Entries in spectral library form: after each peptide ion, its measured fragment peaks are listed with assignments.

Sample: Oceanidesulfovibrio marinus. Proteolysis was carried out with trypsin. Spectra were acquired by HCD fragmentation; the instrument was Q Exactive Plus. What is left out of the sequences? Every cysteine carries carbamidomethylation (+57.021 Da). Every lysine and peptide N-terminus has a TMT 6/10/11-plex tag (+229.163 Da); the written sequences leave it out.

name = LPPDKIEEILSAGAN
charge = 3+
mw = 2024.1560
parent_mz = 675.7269
| peak_mz | Height | ion |
| --- | --- | --- |
| 102.0552 | 5 | immonium E |
| 133.0607 | 100 | y1 |
| 155.0813 | 9 |  |
| 159.0763 | 7 | SA internal |
| 183.1126 | 5 | LS-H2O internal |
| 187.0710 | 12 | y2-NH3 |
| 200.1028 | 4 | AGA internal |
| 201.1231 | 4 | LS internal |
| 204.0977 | 20 | y2 |
| 212.1028 | 5 |  |
| 216.0978 | 12 | SAG internal |
| 230.1701 | 28 | cleaved tag |
| 248.1805 | 8 |  |
| 259.0919 | 6 | EE internal |
| 261.1190 | 11 | y3 |
| 287.1345 | 8 | SAGA internal |
| 296.1973 | 4 |  |
| 315.2589 | 15 | a1 |
| 332.1555 | 7 | y4 |
| 343.2536 | 60 | b1 |
| 376.2749 | 15 |  |
| 417.9286 | 6 |  |
| 419.1886 | 6 | y5 |
| 433.2966 | 31 |  |
| 442.2486 | 6 |  |
| 444.3013 | 17 |  |
| 460.9429 | 6 |  |
| 489.3578 | 4 |  |
| 505.3251 | 16 | b5(2+) |
| 520.3287 | 59 |  |
| 529.3177 | 13 |  |
| 561.8678 | 19 | b6(2+) |
| 565.3447 | 4 |  |
| 573.6870 | 4 |  |
| 576.3295 | 4 |  |
| 626.3890 | 21 | b7(2+) |
| 648.3953 | 4 |  |
| 652.3894 | 6 | b4 |
| 672.3953 | 11 |  |
| 690.4099 | 6 |  |
| 690.9102 | 83 | b8(2+) |
| 720.9412 | 4 |  |
| 721.4388 | 4 |  |
| 729.4160 | 17 |  |
| 733.4550 | 7 |  |
| 741.4195 | 6 |  |
| 746.9512 | 4 |  |
| 747.4527 | 68 | b9(2+) |
| 789.9952 | 4 |  |
| 803.9944 | 35 | b10(2+) |
| 820.4667 | 4 |  |
| 828.9777 | 10 |  |
| 838.5045 | 20 | b11-H2O(2+) |
| 847.5107 | 16 | b11(2+) |
| 874.0247 | 8 | b12-H2O(2+) |
| 883.0298 | 4 | b12(2+) |
| 883.4850 | 10 |  |
| 884.8424 | 13 |  |
| 911.5397 | 25 | b13(2+) |
| 947.0573 | 5 | b14(2+) |
| 953.5374 | 16 |  |
| 1010.5576 | 21 |  |
| 1151.6544 | 5 |  |
| 1479.8281 | 4 |  |
END
Conf.: very strong, 99%

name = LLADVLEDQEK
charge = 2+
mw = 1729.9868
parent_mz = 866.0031
| peak_mz | Height | ion |
| --- | --- | --- |
| 120.0808 | 5 |  |
| 136.0755 | 4 |  |
| 159.0914 | 18 |  |
| 173.1494 | 5 |  |
| 175.1185 | 5 |  |
| 175.1563 | 6 |  |
| 213.0865 | 3 |  |
| 216.4933 | 5 |  |
| 216.5062 | 4 |  |
| 216.6184 | 5 |  |
| 216.6309 | 4 |  |
| 230.1699 | 100 | cleaved tag |
| 248.1801 | 9 |  |
| 301.6634 | 5 |  |
| 315.2587 | 37 | a1 |
| 343.2535 | 87 | b1 |
| 376.2749 | 61 | y1 |
| 428.3432 | 7 | a2 |
| 433.2966 | 3 |  |
| 433.7270 | 8 |  |
| 456.3372 | 43 | b2 |
| 457.1568 | 3 |  |
| 505.3184 | 12 | y2 |
| 527.3745 | 29 | b3 |
| 539.3386 | 7 |  |
| 545.3862 | 3 |  |
| 560.3040 | 4 |  |
| 616.3483 | 9 | y3-NH3 |
| 633.3185 | 3 |  |
| 633.3759 | 68 | y3 |
| 642.3391 | 4 |  |
| 642.4017 | 88 | b4 |
| 649.3720 | 4 |  |
| 654.3667 | 7 |  |
| 741.4708 | 34 | b5 |
| 746.3845 | 6 |  |
| 748.4030 | 22 | y4 |
| 834.4722 | 14 |  |
| 845.4521 | 9 |  |
| 848.4361 | 10 |  |
| 854.5534 | 18 | b6 |
| 856.9968 | 15 | precursor-H2O(2+) |
| 857.4952 | 19 | precursor-H2O(2+) M+1 |
| 877.4425 | 18 | y5 |
| 932.4813 | 4 |  |
| 933.5178 | 4 |  |
| 983.5985 | 15 | b7 |
| 990.5302 | 25 | y6 |
| 1089.5980 | 34 | y7 |
| 1098.6230 | 31 | b8 |
| 1204.6271 | 16 | y8 |
| 1226.6835 | 4 | b9 |
| 1275.6619 | 24 | y9 |
| 1325.6802 | 8 |  |
| 1355.7252 | 7 | b10 |
| 1373.7264 | 4 |  |
| 1388.7448 | 22 | y10 |
| 1445.6622 | 5 |  |
| 1501.8285 | 6 |  |
| 1502.8291 | 6 |  |
| 1556.8474 | 4 |  |
| 1572.8717 | 14 |  |
| 1573.8693 | 26 |  |
| 1576.8761 | 19 |  |
END
Conf.: very strong, 99%

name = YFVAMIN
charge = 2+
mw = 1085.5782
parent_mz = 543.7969
| peak_mz | Height | ion |
| --- | --- | --- |
| 102.0551 | 2 |  |
| 104.0490 | 1 |  |
| 104.0531 | 31 | immonium M |
| 110.0715 | 6 |  |
| 116.0343 | 2 | y1-NH3 |
| 120.0809 | 10 | immonium F |
| 133.0606 | 69 | y1 |
| 136.0755 | 4 | immonium Y |
| 141.1022 | 1 |  |
| 143.1178 | 1 |  |
| 159.0913 | 2 |  |
| 166.0858 | 2 |  |
| 169.0968 | 3 |  |
| 175.1188 | 3 |  |
| 188.1592 | 1 |  |
| 203.0842 | 2 | AM internal |
| 217.1364 | 6 | MI-CO internal |
| 227.1753 | 1 |  |
| 229.1180 | 8 | y2-NH3 |
| 230.1699 | 13 | cleaved tag |
| 245.1314 | 3 | MI internal |
| 246.1444 | 14 | y2 |
| 248.1803 | 3 |  |
| 263.1056 | 1 |  |
| 301.6684 | 2 |  |
| 322.1867 | 2 |  |
| 329.2384 | 1 |  |
| 343.2532 | 2 |  |
| 345.1962 | 2 |  |
| 360.1586 | 1 | y3-NH3 |
| 365.2380 | 2 | a1 |
| 376.2748 | 9 |  |
| 377.2376 | 1 |  |
| 393.2328 | 11 | b1 |
| 415.2495 | 1 |  |
| 424.2381 | 1 |  |
| 426.2235 | 1 |  |
| 430.2837 | 3 |  |
| 444.2648 | 28 |  |
| 447.3116 | 1 |  |
| 489.3573 | 1 |  |
| 499.3436 | 1 |  |
| 511.3103 | 1 |  |
| 512.3064 | 3 | a2 |
| 515.3379 | 4 |  |
| 540.3014 | 18 | b2 |
| 611.3744 | 4 | a3 |
| 621.3069 | 1 |  |
| 638.3621 | 1 |  |
| 639.3693 | 30 | b3 |
| 673.3357 | 6 |  |
| 682.4116 | 4 | a4 |
| 704.4109 | 2 |  |
| 709.4049 | 3 |  |
| 710.4066 | 100 | b4 |
| 710.4817 | 1 |  |
| 786.4174 | 2 |  |
| 813.4509 | 7 | a5 |
| 840.4442 | 2 |  |
| 841.4468 | 43 | b5 |
| 926.5334 | 2 | a6 |
| 954.5321 | 2 | b6 |
END
Conf.: very strong, 98%